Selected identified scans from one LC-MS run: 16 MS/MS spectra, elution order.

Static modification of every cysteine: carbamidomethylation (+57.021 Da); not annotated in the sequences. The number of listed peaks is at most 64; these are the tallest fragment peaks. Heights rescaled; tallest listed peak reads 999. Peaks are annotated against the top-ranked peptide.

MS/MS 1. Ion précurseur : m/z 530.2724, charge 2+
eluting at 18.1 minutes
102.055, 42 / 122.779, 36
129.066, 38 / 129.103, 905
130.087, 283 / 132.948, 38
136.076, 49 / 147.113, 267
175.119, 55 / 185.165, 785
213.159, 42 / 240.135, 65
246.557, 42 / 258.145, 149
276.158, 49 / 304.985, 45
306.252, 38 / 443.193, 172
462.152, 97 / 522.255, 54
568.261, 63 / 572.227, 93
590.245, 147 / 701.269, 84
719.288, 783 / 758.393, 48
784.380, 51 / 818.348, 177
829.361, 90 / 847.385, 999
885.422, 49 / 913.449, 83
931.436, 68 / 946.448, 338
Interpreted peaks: 102.055 -> imm(E) | 129.103 -> y_1-18 | 130.087 -> y_1-17 | 136.076 -> imm(Y) | 147.113 -> y_1 | 185.165 -> a_2 | 213.159 -> b_2 | 258.145 -> y_2-18 | 276.158 -> y_2 | 572.227 -> y_4-18 | 590.245 -> y_4 | 701.269 -> y_5-18 | 719.288 -> y_5 | 784.380 -> b_6 | 829.361 -> y_6-18 | 847.385 -> y_6 | 946.448 -> y_7
Suggested sequence: LVKEYEEK plus a sodium ion in place of a proton (+21.982 Da), site not determined
Probability: 90%

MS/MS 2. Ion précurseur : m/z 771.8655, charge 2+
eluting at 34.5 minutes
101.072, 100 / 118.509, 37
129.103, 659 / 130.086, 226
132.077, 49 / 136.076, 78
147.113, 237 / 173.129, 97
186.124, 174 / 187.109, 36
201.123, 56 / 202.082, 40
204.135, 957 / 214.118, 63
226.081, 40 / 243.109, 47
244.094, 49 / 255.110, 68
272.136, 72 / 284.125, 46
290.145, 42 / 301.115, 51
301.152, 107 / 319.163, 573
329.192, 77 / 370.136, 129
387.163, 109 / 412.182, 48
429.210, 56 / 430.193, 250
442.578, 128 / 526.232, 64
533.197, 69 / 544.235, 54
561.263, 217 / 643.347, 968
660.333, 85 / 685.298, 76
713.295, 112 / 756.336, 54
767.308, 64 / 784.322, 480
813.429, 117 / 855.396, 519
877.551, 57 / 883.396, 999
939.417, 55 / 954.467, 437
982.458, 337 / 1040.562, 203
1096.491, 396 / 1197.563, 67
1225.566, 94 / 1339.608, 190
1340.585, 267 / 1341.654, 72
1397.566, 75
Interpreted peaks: 101.072 -> imm(Q) | 129.103 -> y_1-18 | 130.086 -> y_1-17 | 136.076 -> imm(Y) | 147.113 -> y_1 | 186.124 -> y_2-18 | 187.109 -> y_2-17 | 204.135 -> y_2 | 214.118 -> int VN | 243.109 -> int NQ | 244.094 -> int QN(+0.98) | 255.110 -> b_2-17 | 272.136 -> b_2 | 301.115 -> int QN(+0.98)G | 301.152 -> y_3-18 | 319.163 -> y_3 | 370.136 -> b_3-17 | 387.163 -> b_3 | 429.210 -> y_4-18 | 430.193 -> y_4-17 | 533.197 -> b_4-17 | 544.235 -> y_5-17 | 561.263 -> y_5 | 660.333 -> y_6 | 685.298 -> a_5 | 713.295 -> b_5 | 756.336 -> a_6 | 767.308 -> b_6-17 | 784.322 -> b_6 | 855.396 -> a_7 | 883.396 -> b_7 | 954.467 -> a_8 | 982.458 -> b_8 | 1339.608 -> b_11
Suggested sequence: DRDYYAVVNQN(+0.98)GK
Probability: 99%

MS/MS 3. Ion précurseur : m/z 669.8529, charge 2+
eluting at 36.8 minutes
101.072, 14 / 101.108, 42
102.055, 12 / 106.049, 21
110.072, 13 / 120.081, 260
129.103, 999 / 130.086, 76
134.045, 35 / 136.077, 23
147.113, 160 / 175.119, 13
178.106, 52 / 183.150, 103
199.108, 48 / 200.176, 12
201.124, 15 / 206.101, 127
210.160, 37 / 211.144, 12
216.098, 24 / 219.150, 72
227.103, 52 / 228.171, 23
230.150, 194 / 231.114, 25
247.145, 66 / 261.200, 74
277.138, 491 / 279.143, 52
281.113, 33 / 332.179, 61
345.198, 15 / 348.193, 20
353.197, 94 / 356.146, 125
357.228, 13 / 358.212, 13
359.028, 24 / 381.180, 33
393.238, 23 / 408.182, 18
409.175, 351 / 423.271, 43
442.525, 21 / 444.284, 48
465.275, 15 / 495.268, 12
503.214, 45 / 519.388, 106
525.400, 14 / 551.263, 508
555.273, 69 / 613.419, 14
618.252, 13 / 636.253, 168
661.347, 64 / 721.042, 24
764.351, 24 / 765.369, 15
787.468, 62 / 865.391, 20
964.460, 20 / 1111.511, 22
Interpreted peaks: 101.108 -> a_1 | 102.055 -> imm(E) | 120.081 -> imm(F) | 134.045 -> y_1 | 200.176 -> a_2 | 210.160 -> b_2-18 | 211.144 -> b_2-17 | 228.171 -> b_2 | 281.113 -> y_2 | 357.228 -> b_3-18 | 358.212 -> b_3-17 | 465.275 -> b_8(2+) | 618.252 -> y_5-18 | 636.253 -> y_5 | 661.347 -> precursor-17(2+) | 764.351 -> y_6 | 865.391 -> y_7 | 964.460 -> y_8 | 1111.511 -> y_9
Suggested sequence: KVFVTKPEEFD
Probability: 98%

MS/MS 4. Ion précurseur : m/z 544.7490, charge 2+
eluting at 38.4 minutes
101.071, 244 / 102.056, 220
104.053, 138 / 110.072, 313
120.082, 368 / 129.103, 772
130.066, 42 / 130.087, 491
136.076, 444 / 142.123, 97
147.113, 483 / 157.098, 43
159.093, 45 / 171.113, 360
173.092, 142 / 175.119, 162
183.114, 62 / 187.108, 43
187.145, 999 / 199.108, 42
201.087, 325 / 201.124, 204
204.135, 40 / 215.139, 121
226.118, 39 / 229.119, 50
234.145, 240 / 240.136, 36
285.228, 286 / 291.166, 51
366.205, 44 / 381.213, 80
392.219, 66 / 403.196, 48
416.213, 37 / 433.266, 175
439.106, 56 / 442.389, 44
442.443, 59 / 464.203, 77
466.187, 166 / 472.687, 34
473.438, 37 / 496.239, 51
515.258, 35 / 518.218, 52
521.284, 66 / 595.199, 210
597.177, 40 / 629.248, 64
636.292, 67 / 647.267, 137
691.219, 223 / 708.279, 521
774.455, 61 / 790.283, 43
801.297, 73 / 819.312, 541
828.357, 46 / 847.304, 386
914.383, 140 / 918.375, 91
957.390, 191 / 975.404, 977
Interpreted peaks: 102.056 -> imm(E) | 120.082 -> imm(F) | 129.103 -> y_1-18 | 130.087 -> y_1-17 | 147.113 -> y_1 | 171.113 -> b_2 | 234.145 -> y_2 | 381.213 -> y_3 | 439.106 -> int GDED(+21.98) | 518.218 -> y_4 | 629.248 -> y_5-18 | 647.267 -> y_5 | 708.279 -> b_7 | 801.297 -> y_7-18 | 819.312 -> y_7 | 918.375 -> y_8 | 957.390 -> y_9-18 | 975.404 -> y_9
Suggested sequence: LGVGDEDFSK with a sodium ion in place of a proton (+21.982 Da) (unlocalised)
Probability: 90%

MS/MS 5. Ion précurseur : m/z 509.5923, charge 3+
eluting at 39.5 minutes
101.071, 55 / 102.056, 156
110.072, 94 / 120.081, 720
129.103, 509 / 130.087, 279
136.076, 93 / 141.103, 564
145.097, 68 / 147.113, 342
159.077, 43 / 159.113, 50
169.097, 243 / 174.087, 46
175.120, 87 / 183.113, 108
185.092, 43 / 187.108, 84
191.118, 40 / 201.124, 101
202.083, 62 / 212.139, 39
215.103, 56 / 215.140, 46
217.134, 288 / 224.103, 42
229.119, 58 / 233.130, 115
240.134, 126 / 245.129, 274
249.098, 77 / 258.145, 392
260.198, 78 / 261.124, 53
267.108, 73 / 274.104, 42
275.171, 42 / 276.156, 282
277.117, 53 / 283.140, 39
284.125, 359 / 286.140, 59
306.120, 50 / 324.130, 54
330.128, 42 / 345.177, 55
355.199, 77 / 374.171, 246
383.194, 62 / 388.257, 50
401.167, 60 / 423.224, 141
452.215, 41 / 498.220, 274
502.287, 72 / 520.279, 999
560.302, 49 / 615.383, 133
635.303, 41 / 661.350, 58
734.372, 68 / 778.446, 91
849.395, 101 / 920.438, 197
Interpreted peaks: 101.071 -> imm(Q) | 120.081 -> imm(F) | 129.103 -> y_1-18 | 130.087 -> y_1-17 | 147.113 -> y_1 | 174.087 -> a_2 | 202.083 -> b_2 | 258.145 -> y_2-17 | 274.104 -> int TGD | 275.171 -> y_2 | 283.140 -> b_3-18 | 284.125 -> b_3-17 | 286.140 -> int GDL | 388.257 -> y_3 | 560.302 -> y_5 | 661.350 -> y_6
Suggested sequence: NSVTAFGSTTGDLQK selected as M+1
Probability: 90%

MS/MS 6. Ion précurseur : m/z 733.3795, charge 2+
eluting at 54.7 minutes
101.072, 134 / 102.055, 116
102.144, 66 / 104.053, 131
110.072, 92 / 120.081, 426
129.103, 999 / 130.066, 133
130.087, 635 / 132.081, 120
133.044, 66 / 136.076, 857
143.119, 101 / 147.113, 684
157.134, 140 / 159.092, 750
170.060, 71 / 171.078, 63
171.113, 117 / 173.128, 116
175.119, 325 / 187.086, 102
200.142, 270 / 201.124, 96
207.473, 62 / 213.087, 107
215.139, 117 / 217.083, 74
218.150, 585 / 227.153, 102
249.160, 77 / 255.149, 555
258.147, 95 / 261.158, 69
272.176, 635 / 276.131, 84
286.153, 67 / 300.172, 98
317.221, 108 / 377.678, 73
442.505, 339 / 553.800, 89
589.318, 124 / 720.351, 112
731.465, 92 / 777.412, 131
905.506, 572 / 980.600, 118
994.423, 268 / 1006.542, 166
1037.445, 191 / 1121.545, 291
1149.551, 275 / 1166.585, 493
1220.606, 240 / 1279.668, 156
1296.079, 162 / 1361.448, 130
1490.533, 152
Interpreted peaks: 129.103 -> y_1-18 | 130.087 -> y_1-17 | 133.044 -> imm(C(cam)) | 147.113 -> y_1 | 159.092 -> imm(W) | 200.142 -> y_2-18 | 201.124 -> y_2-17 | 218.150 -> y_2 | 272.176 -> a_2 | 300.172 -> b_2 | 317.221 -> y_3 | 905.506 -> y_9 | 1121.545 -> a_10 | 1149.551 -> b_10 | 1166.585 -> y_11 | 1279.668 -> y_12
Suggested sequence: WLCTPEGVAIVAK, carrying a sodium ion in place of a proton (+21.982 Da) at an undetermined site
Probability: 90%

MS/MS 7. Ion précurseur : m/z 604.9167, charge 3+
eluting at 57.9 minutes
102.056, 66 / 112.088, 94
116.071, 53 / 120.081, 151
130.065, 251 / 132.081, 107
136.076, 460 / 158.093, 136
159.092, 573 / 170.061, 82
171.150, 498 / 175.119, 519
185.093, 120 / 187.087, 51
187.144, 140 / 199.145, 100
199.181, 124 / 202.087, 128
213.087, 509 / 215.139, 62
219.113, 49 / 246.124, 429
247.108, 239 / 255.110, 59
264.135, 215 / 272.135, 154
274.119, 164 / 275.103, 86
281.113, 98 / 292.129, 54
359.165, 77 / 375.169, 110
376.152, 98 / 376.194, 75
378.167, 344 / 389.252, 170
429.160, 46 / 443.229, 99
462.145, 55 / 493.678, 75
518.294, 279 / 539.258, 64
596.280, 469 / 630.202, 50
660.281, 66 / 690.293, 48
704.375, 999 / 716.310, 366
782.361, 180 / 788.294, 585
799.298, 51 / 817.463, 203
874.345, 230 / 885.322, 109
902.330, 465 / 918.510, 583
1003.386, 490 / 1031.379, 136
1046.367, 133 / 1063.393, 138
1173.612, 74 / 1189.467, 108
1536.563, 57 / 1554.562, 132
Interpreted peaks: 102.056 -> imm(E) | 112.088 -> imm(R-17) | 136.076 -> imm(Y) | 158.093 -> y_1-17 | 159.092 -> imm(W) | 171.150 -> a_2 | 175.119 -> y_1 | 199.145 -> b_2 | 272.135 -> y_2-17 | 359.165 -> y_3-17 | 376.194 -> y_3 | 539.258 -> y_4 | 596.280 -> y_5 | 782.361 -> y_6 | 788.294 -> b_6 | 874.345 -> a_7 | 902.330 -> b_7 | 1003.386 -> a_8 | 1031.379 -> b_8
Suggested sequence: VVSWYDNEWGYSNR + a calcium ion in place of two protons (+37.947 Da) (site open)
Probability: 90%

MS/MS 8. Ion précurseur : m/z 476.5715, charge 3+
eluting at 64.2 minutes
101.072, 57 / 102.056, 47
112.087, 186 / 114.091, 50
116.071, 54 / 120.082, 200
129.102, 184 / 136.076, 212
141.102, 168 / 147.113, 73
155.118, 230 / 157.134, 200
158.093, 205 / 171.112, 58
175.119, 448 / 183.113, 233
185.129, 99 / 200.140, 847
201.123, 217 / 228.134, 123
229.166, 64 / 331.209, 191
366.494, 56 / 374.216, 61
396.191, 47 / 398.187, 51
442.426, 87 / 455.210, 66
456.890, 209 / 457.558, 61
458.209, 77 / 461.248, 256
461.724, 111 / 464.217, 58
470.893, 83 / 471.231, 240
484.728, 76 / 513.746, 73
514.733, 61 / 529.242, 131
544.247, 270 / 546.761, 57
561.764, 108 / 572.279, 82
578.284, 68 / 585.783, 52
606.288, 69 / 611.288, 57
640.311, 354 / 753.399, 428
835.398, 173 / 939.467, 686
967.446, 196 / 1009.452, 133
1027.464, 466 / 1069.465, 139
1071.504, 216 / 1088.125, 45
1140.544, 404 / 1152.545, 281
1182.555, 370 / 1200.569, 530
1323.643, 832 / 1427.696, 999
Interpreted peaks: 101.072 -> imm(Q) | 112.087 -> imm(R-17) | 120.082 -> imm(F) | 158.093 -> y_1-17 | 175.119 -> y_1 | 200.140 -> a_2 | 228.134 -> b_2 | 374.216 -> y_3 | 461.248 -> y_4 | 470.893 -> precursor-17(3+) | 544.247 -> y_10(2+) | 1182.555 -> b_11 | 1200.569 -> y_11 | 1427.696 -> precursor
Suggested sequence: NIIAAFIGESQAR, carrying a calcium ion in place of two protons (+37.947 Da) at an undetermined site
Probability: 90%

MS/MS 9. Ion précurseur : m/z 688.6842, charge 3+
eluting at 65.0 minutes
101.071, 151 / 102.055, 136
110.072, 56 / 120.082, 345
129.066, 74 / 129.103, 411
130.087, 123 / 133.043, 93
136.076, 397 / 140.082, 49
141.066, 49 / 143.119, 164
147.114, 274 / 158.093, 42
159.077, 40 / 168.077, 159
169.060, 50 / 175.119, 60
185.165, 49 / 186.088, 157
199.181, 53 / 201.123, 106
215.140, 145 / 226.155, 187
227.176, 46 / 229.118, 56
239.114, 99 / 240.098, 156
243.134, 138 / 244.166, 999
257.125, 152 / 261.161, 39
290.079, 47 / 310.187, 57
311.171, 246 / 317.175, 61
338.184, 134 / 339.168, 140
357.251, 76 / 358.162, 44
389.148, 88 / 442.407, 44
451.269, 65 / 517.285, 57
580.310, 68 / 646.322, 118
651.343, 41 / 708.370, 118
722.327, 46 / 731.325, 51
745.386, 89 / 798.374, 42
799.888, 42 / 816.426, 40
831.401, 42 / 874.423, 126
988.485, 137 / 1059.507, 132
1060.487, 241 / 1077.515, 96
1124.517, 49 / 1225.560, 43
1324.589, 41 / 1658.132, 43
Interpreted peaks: 101.071 -> a_1 | 102.055 -> imm(E) | 129.066 -> int GA | 129.103 -> y_1-18 | 130.087 -> y_1-17 | 133.043 -> imm(C(cam)) | 147.114 -> y_1 | 158.093 -> a_2 | 168.077 -> b_2-18 | 169.060 -> b_2-17 | 186.088 -> b_2 | 201.123 -> int EV-28 | 215.140 -> int LT | 226.155 -> y_2-18 | 229.118 -> int EV | 239.114 -> b_3-18 | 240.098 -> b_3-17 | 243.134 -> int LE | 244.166 -> y_2 | 257.125 -> b_3 | 290.079 -> int EC | 338.184 -> b_4-18 | 339.168 -> b_4-17 | 357.251 -> y_3 | 358.162 -> int EVE | 389.148 -> int VEC | 451.269 -> b_5-18 | 517.285 -> y_4 | 580.310 -> b_6-18 | 646.322 -> y_5 | 651.343 -> b_7-18 | 708.370 -> b_8-18 | 745.386 -> y_6 | 798.374 -> y_14(2+) | 874.423 -> y_7 | 1059.507 -> b_11-18 | 1060.487 -> b_11-17 | 1077.515 -> b_11 | 1124.517 -> y_9 | 1225.560 -> y_10
Suggested sequence: QGAVLEAGLTDIEVECLPK, carrying a sodium ion in place of a proton (+21.982 Da) at an undetermined site
Probability: 90%

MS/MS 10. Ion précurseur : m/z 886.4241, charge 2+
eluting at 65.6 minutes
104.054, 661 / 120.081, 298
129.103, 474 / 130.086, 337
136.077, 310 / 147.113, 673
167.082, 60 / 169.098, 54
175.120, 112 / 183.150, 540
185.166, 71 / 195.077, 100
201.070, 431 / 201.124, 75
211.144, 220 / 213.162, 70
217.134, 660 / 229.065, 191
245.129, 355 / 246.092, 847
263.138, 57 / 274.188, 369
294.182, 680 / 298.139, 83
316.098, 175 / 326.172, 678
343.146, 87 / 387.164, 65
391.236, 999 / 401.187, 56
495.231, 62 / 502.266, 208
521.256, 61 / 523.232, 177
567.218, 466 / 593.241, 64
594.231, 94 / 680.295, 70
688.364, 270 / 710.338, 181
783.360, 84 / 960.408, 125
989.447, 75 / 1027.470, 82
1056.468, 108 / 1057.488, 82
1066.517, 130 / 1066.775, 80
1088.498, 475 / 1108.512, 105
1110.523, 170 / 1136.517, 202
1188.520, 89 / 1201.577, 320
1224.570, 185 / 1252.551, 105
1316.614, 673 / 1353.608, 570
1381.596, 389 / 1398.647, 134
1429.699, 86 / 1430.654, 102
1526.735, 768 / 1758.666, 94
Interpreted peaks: 104.054 -> imm(M) | 120.081 -> imm(F) | 129.103 -> y_1-18 | 130.086 -> y_1-17 | 136.077 -> imm(Y) | 147.113 -> y_1 | 169.098 -> int PA | 183.150 -> int PL-28 | 201.124 -> int LS | 211.144 -> int PL | 217.134 -> int PF-28 | 229.065 -> b_2-17 | 245.129 -> int PF | 246.092 -> b_2 | 294.182 -> y_2 | 298.139 -> int PAE | 343.146 -> b_3 | 391.236 -> y_3 | 502.266 -> y_4-18 | 593.241 -> b_5 | 688.364 -> y_6 | 1066.517 -> y_9 | 1224.570 -> a_11 | 1252.551 -> b_11 | 1316.614 -> y_11 | 1353.608 -> a_12 | 1381.596 -> b_12 | 1429.699 -> y_12 | 1526.735 -> y_13
Suggested sequence: MNPLDLSQYPAEPFK and a sodium ion in place of a proton (+21.982 Da), position not fixed by the fragments
Probability: 90%

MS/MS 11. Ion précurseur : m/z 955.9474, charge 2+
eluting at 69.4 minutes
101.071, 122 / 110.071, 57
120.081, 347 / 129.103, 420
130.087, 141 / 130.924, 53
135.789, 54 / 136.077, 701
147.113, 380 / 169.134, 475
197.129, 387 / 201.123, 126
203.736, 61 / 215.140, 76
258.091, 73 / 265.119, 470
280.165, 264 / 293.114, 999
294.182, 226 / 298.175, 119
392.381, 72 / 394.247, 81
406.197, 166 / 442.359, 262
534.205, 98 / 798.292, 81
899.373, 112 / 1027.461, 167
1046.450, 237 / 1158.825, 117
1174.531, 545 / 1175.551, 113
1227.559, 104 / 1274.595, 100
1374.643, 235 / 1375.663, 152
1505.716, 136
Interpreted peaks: 101.071 -> imm(Q) | 120.081 -> imm(F) | 129.103 -> y_1-18 | 130.087 -> y_1-17 | 136.077 -> imm(Y) | 147.113 -> y_1 | 169.134 -> int PV-28 | 197.129 -> int PV | 201.123 -> int TV | 265.119 -> a_2 | 293.114 -> b_2 | 294.182 -> y_2 | 406.197 -> b_3 | 1027.461 -> y_8 | 1174.531 -> y_9 | 1374.643 -> y_11 | 1505.716 -> y_12
Suggested sequence: YELMTVFPVEEEQFK, carrying a sodium ion in place of a proton (+21.982 Da) at an undetermined site
Probability: 90%

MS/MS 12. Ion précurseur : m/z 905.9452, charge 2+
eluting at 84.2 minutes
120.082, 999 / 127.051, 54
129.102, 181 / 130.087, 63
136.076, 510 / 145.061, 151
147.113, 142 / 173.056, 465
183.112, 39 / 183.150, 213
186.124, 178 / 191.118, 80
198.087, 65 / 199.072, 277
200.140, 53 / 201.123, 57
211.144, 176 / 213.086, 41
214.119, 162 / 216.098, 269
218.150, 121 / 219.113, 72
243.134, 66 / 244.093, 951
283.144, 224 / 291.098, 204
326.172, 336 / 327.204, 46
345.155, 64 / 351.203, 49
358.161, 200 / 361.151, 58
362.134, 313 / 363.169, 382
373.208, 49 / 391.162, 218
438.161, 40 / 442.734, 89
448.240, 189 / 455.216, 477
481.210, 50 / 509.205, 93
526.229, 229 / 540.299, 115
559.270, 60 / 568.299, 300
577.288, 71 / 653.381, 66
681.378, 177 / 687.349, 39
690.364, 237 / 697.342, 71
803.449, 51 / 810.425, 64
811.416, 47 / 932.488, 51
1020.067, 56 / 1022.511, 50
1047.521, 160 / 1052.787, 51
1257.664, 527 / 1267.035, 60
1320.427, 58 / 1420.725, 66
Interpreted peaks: 120.082 -> imm(F) | 129.102 -> y_1-18 | 130.087 -> y_1-17 | 136.076 -> imm(Y) | 145.061 -> a_2 | 147.113 -> y_1 | 173.056 -> b_2 | 183.150 -> int PL-28 | 191.118 -> int AF-28 | 200.140 -> y_2-18 | 201.123 -> y_2-17 | 211.144 -> int PL | 216.098 -> a_3 | 218.150 -> y_2 | 219.113 -> int AF | 243.134 -> int EL | 244.093 -> b_3 | 326.172 -> int PLD | 358.161 -> int LDE | 363.169 -> a_4 | 391.162 -> b_4 | 448.240 -> y_4 | 455.216 -> int PLDE | 559.270 -> y_5-18 | 568.299 -> int PLDEL | 577.288 -> y_5 | 681.378 -> int PLDELL | 690.364 -> y_6 | 803.449 -> y_7 | 932.488 -> y_8 | 1047.521 -> y_9 | 1257.664 -> y_11 | 1420.725 -> y_12
Suggested sequence: N(+0.98)GAFYPLDELLETEAK
Probability: 98%

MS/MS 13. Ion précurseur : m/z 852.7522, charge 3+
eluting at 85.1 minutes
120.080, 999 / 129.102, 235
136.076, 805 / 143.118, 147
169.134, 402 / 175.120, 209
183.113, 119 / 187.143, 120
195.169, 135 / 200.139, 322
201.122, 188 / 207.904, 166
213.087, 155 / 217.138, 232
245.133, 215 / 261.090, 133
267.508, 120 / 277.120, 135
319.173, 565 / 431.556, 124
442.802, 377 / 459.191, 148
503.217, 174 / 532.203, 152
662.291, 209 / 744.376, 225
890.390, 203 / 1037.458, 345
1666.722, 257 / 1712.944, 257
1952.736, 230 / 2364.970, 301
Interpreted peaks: 120.080 -> imm(F) | 136.076 -> imm(Y) | 175.120 -> y_1 | 183.113 -> int IS-18 | 201.122 -> int IS | 213.087 -> int PD | 217.138 -> a_2 | 245.133 -> b_2 | 261.090 -> int ME | 277.120 -> int FE | 319.173 -> y_3 | 503.217 -> b_4 | 662.291 -> y_6 | 890.390 -> y_8 | 1037.458 -> y_9
Suggested sequence: IMEELPDYTISILFEVNNDGSR selected as M+1
Probability: 90%

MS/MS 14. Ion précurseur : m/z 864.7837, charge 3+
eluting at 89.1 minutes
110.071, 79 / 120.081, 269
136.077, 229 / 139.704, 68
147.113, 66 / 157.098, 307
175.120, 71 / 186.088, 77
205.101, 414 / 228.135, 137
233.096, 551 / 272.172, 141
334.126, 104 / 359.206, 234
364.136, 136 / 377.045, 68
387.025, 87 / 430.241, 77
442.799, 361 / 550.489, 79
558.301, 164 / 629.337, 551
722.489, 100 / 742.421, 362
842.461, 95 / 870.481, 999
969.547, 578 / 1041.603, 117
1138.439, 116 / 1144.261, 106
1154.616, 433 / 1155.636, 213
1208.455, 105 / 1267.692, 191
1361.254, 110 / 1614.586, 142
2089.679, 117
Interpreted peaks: 175.120 -> y_1 | 186.088 -> int NA | 205.101 -> a_2 | 228.135 -> int IN | 233.096 -> b_2 | 272.172 -> y_2 | 359.206 -> y_3 | 364.136 -> b_3 | 430.241 -> y_4 | 558.301 -> y_5 | 629.337 -> y_6 | 742.421 -> y_7 | 870.481 -> y_8 | 969.547 -> y_9
Suggested sequence: TMMM(+15.99)AAIESATGIINAVQIAQASPR selected as M+1
Probability: 85%

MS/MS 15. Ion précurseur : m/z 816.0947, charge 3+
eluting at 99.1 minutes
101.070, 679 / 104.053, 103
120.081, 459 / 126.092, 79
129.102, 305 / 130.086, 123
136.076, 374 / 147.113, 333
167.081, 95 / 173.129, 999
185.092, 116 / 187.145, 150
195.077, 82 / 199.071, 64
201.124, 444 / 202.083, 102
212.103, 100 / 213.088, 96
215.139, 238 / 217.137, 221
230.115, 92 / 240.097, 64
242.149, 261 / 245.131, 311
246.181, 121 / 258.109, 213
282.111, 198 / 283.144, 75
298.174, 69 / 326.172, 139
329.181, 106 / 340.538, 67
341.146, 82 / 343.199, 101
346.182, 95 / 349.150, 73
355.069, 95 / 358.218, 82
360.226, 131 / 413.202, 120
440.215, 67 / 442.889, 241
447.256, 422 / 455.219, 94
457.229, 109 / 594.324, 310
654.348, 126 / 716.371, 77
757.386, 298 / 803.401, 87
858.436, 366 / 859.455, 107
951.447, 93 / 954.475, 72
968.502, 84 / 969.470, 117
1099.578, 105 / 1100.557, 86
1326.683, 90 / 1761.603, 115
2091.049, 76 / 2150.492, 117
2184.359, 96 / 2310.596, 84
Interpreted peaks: 101.070 -> imm(Q) | 104.053 -> imm(M) | 120.081 -> imm(F) | 129.102 -> y_1-18 | 130.086 -> y_1-17 | 136.076 -> imm(Y) | 147.113 -> y_1 | 173.129 -> a_2 | 187.145 -> int TI-28 | 201.124 -> b_2 | 202.083 -> int SN | 212.103 -> int QT-18 | 215.139 -> int TI | 217.137 -> int IM-28 | 230.115 -> int QT | 240.097 -> int QE-18 | 242.149 -> int LQ | 245.131 -> int IM | 246.181 -> y_2 | 258.109 -> int QE | 329.181 -> b_3 | 343.199 -> y_3-17 | 346.182 -> int TIM | 349.150 -> int FSN | 358.218 -> int IML | 360.226 -> y_3 | 440.215 -> b_4-18 | 447.256 -> y_4 | 594.324 -> y_5 | 654.348 -> b_6-18 | 757.386 -> y_6 | 803.401 -> b_7 | 858.436 -> y_7 | 969.470 -> y_8-17 | 1099.578 -> y_9
Suggested sequence: SLQETIMLIDTTLQTYFSNVK selected as M+1
Probability: 99%

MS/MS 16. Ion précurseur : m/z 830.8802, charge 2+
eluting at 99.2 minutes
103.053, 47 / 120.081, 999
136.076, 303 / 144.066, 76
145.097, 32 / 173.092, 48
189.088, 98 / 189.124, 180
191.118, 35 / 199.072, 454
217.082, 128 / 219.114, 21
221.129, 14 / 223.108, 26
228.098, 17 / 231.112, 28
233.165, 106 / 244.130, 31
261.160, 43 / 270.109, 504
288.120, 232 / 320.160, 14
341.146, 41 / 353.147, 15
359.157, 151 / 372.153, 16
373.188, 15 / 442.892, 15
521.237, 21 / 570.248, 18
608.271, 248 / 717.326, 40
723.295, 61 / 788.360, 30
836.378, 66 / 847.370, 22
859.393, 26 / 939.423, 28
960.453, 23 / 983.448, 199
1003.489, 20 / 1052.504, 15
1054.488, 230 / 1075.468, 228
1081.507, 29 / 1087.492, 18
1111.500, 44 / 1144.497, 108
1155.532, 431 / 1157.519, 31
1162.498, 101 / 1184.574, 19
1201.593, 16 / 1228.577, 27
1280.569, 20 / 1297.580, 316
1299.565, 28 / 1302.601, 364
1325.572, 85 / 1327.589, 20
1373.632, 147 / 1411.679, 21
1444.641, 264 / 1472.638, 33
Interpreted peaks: 120.081 -> imm(F) | 136.076 -> imm(Y) | 145.097 -> int TA-28 | 173.092 -> int TA | 189.088 -> a_2 | 189.124 -> y_2 | 191.118 -> int AF-28 | 199.072 -> b_2-18 | 217.082 -> b_2 | 219.114 -> int AF | 233.165 -> int FL-28 | 244.130 -> int TAA | 261.160 -> int FL | 270.109 -> b_3-18 | 288.120 -> b_3 | 320.160 -> int AFT | 341.146 -> b_4-18 | 359.157 -> b_4 | 723.295 -> y_6 | 836.378 -> y_7 | 983.448 -> y_8 | 1054.488 -> y_9 | 1075.468 -> b_10 | 1144.497 -> b_11-18 | 1155.532 -> y_10 | 1162.498 -> b_11 | 1297.580 -> a_12 | 1302.601 -> y_11 | 1325.572 -> b_12 | 1373.632 -> y_12 | 1444.641 -> a_13 | 1472.638 -> b_13
Suggested sequence: DTAAFTAFLDSYFLG and a sodium ion in place of a proton (+21.982 Da), position not fixed by the fragments
Probability: 90%

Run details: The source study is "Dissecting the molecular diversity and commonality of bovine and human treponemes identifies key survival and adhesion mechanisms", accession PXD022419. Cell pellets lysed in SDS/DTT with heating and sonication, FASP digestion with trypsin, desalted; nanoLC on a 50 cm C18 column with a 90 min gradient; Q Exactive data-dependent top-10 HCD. Sample conditions: material: cell pellet. The digesting enzyme was trypsin. Instrument used: Q Exactive.